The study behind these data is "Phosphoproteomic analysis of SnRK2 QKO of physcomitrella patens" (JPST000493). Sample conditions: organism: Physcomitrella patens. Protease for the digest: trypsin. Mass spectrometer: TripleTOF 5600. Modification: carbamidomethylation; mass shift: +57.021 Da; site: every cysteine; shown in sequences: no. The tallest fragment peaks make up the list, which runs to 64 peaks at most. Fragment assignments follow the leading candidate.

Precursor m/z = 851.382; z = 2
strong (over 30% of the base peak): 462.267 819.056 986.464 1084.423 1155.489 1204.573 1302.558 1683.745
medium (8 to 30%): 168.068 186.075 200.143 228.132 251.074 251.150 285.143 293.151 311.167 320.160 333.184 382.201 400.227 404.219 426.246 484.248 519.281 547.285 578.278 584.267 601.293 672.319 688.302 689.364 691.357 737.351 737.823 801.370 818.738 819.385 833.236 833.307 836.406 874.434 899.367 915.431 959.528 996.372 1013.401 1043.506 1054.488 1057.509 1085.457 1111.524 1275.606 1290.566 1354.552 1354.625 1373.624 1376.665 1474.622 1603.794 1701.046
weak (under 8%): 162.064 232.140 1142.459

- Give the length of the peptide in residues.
  16 residues in total.

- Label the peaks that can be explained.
  232.140 is y2; 333.184 is y3; 404.219 is y4; 899.367 is y8; 1013.401 is y9; 1084.423 is y10; 1155.489 is y11; 1302.558 is y12; 1474.622 is y14; 737.823 is y14++; 228.132 is b2; 547.285 is b5; 689.364 is b7; 874.434 is b9; 801.370 is y8-H3PO4; 915.431 is y9-H3PO4; 996.372 is y9-NH3; 1057.509 is y11-H3PO4; 1204.573 is y12-H3PO4; 1275.606 is y13-H3PO4; 1376.665 is y14-H3PO4; 311.167 is b3-H2O; 601.293 is b6-NH3; 986.464 is b10-NH3; 200.143 is a2; 320.160 is internal TAF

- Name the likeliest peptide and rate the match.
  NITAFAANAEQS[+79.9663]ATGR (prob. 98%)

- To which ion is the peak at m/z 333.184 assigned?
  Ion y3 is the peak at m/z 333.184: the last 3 residues (TGR), charge 1+.